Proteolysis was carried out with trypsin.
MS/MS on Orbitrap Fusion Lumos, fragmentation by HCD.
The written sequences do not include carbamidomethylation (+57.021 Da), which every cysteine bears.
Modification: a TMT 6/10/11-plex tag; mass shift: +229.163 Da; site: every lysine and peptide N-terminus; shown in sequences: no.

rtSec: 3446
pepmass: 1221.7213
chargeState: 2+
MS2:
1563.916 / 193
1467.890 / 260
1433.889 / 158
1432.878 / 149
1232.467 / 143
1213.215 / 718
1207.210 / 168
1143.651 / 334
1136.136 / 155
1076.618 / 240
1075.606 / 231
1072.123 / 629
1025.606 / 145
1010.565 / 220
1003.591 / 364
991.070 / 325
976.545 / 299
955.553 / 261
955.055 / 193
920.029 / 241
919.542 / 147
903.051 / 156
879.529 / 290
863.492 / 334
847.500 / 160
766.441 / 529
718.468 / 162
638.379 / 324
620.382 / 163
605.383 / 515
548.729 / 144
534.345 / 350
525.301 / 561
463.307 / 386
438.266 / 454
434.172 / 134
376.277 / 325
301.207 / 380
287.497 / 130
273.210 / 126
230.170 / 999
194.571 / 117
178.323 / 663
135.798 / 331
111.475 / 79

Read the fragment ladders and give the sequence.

The precursor, m/z 1221.7213 with charge state 2+, has neutral mass 2441.428 Da.

y ladder, starting at 19.018 for water plus a proton, read from the C-terminus:
y1 376.277: +357.259 = K(+229.16)
y2 463.307: +87.030 = S
y3 534.345: +71.038 = A
y4 605.383: +71.038 = A
y5 718.468: +113.085 = L/I
y6 847.500: +129.032 = E
y7 976.545: +129.045 = E
y8 1075.606: +99.061 = V
y9 1432.878: +357.272 = K(+229.16)
y10 1563.916: +131.038 = M
From the final y ion to the whole peptide (MH+): 878.52 = a stretch that the mass alone does not identify

b series (read from the N-terminus; start 1.007, a proton):
b1 301.207: +300.200 = A with the terminal +229.16
b2 438.266: +137.059 = H
b3 525.301: +87.035 = S
b4 638.379: +113.078 = L/I
b5 766.441: +128.062 = Q
b6 879.529: +113.088 = L/I
b7 1010.565: +131.036 = M

The matched peptide reads AHSIQIMKVEEIAASK and has a calculated mass of 2441.428 Da. The steps do not tell L from I, so the letters chosen there are not shown by the ladders.

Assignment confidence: 0.99
Labelled peaks: [(230.170, "tag ion"), (273.210, "a(1)"), (301.207, "b(1)"), (376.277, "y(1)"), (438.266, "b(2)"), (463.307, "y(2)"), (525.301, "b(3)"), (534.345, "y(3)"), (605.383, "y(4)"), (620.382, "b(4)-H2O"), (638.379, "b(4)"), (718.468, "y(5)"), (766.441, "b(5)"), (847.500, "y(6)"), (879.529, "b(6)"), (919.542, "b(12)++"), (955.055, "b(13)++"), (955.553, "b(13)++ isotope"), (976.545, "y(7)"), (1010.565, "b(7)"), (1075.606, "y(8)"), (1076.618, "y(8) isotope"), (1213.215, "prec-NH3++"), (1432.878, "y(9)"), (1433.889, "y(9) isotope"), (1563.916, "y(10)")]